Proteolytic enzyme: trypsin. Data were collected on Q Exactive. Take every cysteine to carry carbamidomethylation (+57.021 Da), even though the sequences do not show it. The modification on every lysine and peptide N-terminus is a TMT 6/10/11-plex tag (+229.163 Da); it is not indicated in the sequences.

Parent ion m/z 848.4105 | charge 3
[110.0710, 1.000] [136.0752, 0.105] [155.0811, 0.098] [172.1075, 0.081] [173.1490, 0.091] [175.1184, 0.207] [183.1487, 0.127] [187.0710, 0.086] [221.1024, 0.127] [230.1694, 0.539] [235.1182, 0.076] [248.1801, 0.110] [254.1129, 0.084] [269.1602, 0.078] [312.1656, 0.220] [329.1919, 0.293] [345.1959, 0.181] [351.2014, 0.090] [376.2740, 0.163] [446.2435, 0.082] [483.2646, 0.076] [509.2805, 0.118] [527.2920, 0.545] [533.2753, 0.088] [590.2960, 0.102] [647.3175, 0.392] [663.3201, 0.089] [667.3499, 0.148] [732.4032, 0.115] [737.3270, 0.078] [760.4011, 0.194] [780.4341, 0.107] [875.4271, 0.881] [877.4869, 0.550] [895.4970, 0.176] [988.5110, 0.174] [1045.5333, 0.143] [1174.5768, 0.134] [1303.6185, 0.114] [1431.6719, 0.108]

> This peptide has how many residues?
Its length is 22 residues.

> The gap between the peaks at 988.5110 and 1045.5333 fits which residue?
Peak-to-peak difference 57.0223; matches glycine (G), residue mass 57.0215.

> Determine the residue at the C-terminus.
That is arginine (R).

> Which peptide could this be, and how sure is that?
DTSGGIDLGEEQHPLGT(ph)PTPGR [90%]

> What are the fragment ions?
110.0710 immonium H | 155.0811 int. PG | 175.1184 y1 | 187.0710 int. GE | 230.1694 intact tag | 235.1182 int. HP | 312.1656 y3-NH3 | 329.1919 y3 | 345.1959 b1 | 446.2435 b2 | 509.2805 y5-H2O | 527.2920 y5 | 533.2753 b3 | 590.2960 b4 | 647.3175 b5 | 667.3499 y7-H3PO4 | 732.4032 a6 | 760.4011 b6 | 780.4341 y8-H3PO4 | 875.4271 b7 | 877.4869 y9-H3PO4 | 988.5110 b8 | 1045.5333 b9 | 1174.5768 b10 | 1303.6185 b11 | 1431.6719 b12

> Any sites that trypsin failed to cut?
There are none.